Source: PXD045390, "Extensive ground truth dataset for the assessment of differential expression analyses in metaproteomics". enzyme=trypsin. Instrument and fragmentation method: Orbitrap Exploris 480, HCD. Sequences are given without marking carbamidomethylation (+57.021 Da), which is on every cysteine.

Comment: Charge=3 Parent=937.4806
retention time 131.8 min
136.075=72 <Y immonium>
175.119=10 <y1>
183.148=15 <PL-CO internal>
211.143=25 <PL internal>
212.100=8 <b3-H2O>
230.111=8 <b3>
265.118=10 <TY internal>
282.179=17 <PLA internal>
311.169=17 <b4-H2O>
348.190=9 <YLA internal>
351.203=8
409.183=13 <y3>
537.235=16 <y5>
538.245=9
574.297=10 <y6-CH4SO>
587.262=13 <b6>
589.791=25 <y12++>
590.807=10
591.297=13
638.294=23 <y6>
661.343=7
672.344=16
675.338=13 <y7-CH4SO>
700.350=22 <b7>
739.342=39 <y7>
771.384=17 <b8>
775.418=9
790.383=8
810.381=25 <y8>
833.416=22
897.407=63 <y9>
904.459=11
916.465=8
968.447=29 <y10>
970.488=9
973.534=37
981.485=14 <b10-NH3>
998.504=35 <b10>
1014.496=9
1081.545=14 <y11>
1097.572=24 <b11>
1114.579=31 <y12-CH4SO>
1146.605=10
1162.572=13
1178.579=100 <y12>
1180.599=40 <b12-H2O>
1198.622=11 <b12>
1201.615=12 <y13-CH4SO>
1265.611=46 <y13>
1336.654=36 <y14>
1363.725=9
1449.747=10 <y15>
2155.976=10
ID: AASVEEIANLVTYLASPLASATTGASM(+15.99)R
Chance of being right: 99%
PTMs: oxidation on M27
Molecular formula: C120H200N32O43S
Theoretical neutral mass: 2809.4168 Da
Mass error: +1.1 ppm
Bond coverage: 20 of 27
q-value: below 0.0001